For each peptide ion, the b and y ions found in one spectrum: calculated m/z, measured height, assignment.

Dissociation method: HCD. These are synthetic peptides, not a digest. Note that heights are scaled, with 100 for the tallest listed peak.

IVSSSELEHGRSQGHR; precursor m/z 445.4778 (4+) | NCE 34
175.119:38.0 (y1),213.160:14.0 (b2),312.162:4.0 (y8+++),369.199:3.0 (y3),392.871:9.0 (y10+++),399.210:18.0 (y7++),464.896:11.0 (y12+++),467.739:55.0 (y8++),
491.746:3.0 (b9++),493.906:9.0 (y13+++),497.258:3.0 (y4),522.917:7.0 (y14+++),532.261:45.0 (y9++),584.290:4.0 (y5),588.803:60.0 (y10++),653.324:40.0 (y11++),
696.840:100.0 (y12++),740.356:43.0 (y13++),783.872:37.0 (y14++),797.413:2.0 (y7)

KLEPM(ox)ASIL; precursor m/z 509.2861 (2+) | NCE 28
132.102:75.0 (y1),242.186:5.0 (b2),245.186:26.0 (y2),308.162:23.0 (b5++),343.681:14.0 (b6++),371.229:44.0 (b3),387.197:36.0 (b7++),443.739:3.0 (b8++),
468.282:4.0 (b4),615.317:24.0 (b5),647.343:24.0 (y6),686.354:39.0 (b6),773.386:88.0 (b7),886.470:100.0 (b8)

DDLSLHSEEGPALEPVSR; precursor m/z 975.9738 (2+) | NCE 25
175.119:5.0 (y1),262.151:4.0 (y2),344.145:4.0 (b3),431.177:12.0 (b4),458.272:72.0 (y4),544.261:3.0 (b5),587.315:33.0 (y5),681.320:54.0 (b6),
700.399:11.0 (y6),704.347:96.0 (y13++),760.889:31.0 (y14++),768.352:19.0 (b7),804.405:43.0 (y15++),860.947:95.0 (y16++),868.489:32.0 (y8),897.395:22.0 (b8),
918.460:42.0 (y17++),925.510:65.0 (y9),1026.438:47.0 (b9),1054.553:30.0 (y10),1083.459:23.0 (b10),1183.595:33.0 (y11),1251.549:5.0 (b12),1270.627:100.0 (y12),
1364.633:26.0 (b13),1407.686:58.0 (y13),1493.675:55.0 (b14),1689.797:4.0 (b16),1776.829:5.0 (b17)

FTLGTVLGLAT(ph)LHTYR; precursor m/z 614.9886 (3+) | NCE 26
175.119:14.0 (y1),249.123:70.0 (b2),439.230:20.0 (y3),556.268:43.0 (y9++),576.289:39.0 (y4),612.810:47.0 (y10++),662.345:24.0 (y11++),741.379:83.0 (y13++),
797.921:100.0 (y14++),941.424:20.0 (y7),1111.530:40.0 (y9)

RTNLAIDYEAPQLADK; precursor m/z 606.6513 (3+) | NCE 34
147.113:9.0 (y1),262.140:11.0 (y2),278.664:6.0 (b5++),333.177:11.0 (y3),335.206:2.0 (b6++),336.190:18.0 (y6++),371.708:1.0 (y7++),372.199:11.0 (b3),
392.719:2.0 (b7++),446.261:19.0 (y4),485.283:32.0 (b4),556.320:72.0 (b5),574.320:7.0 (y5),669.404:24.0 (b6),671.372:72.0 (y6),742.409:37.0 (y7),
784.431:100.0 (b7),871.452:16.0 (y8),947.495:17.0 (b8),1034.515:7.0 (y9),1076.537:15.0 (b9),1147.574:7.0 (b10),1149.542:8.0 (y10)

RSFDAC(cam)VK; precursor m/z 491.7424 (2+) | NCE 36
147.113:44.0 (y1),244.140:1.0 (b2),246.181:20.0 (y2),253.622:1.0 (b4++),289.140:8.0 (b5++),391.209:5.0 (b3),406.212:6.0 (y3),477.249:12.0 (y4),
506.236:100.0 (b4),577.273:76.0 (b5),592.276:1.0 (y5),737.304:75.0 (b6),826.376:3.0 (y7),836.372:10.0 (b7)

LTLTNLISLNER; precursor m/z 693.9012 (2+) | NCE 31
175.119:8.0 (y1),215.139:33.0 (b2),304.162:3.0 (y2),328.223:2.0 (b3),418.204:11.0 (y3),429.271:6.0 (b4),531.289:12.0 (y4),543.314:7.0 (b5),
618.321:90.0 (y5),656.398:7.0 (b6),731.405:100.0 (y6),769.482:1.0 (b7),844.489:35.0 (y7),958.532:51.0 (y8),1059.579:56.0 (y9),1172.663:22.0 (y10),
1273.711:4.0 (y11)

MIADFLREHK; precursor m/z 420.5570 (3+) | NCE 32
147.113:35.0 (y1),245.132:14.0 (b2),284.172:21.0 (y2),341.703:1.0 (y5++),413.214:4.0 (y3),415.238:49.0 (y6++),472.751:21.0 (y7++),508.270:100.0 (y8++),
564.812:32.0 (y9++),569.315:18.0 (y4),682.399:21.0 (y5),829.468:24.0 (y6),944.495:29.0 (y7),1015.532:21.0 (y8)

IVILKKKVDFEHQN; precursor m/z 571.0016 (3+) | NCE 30
133.061:7.0 (y1),213.160:42.0 (b2),261.119:11.0 (y2),326.244:10.0 (b3),398.178:7.0 (y3),412.310:3.0 (b7++),439.328:1.0 (b4),461.844:5.0 (b8++),
508.743:2.0 (y8++),519.358:6.0 (b9++),527.221:2.0 (y4),572.791:7.0 (y9++),636.838:21.0 (y10++),657.413:1.0 (b11++),674.289:9.0 (y5),693.380:34.0 (y11++),
695.518:1.0 (b6),725.943:27.0 (b12++),749.922:100.0 (y12++),789.316:9.0 (y6),789.972:6.0 (b13++),799.457:24.0 (y13++),888.385:7.0 (y7),1016.480:6.0 (y8),
1144.575:4.0 (y9)

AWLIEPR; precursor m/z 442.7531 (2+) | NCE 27
175.119:2.0 (y1),258.124:56.0 (b2),272.172:28.0 (y2),314.195:1.0 (y5++),371.208:7.0 (b3),401.214:11.0 (y3),407.235:2.0 (y6++),514.298:45.0 (y4),
627.382:100.0 (y5)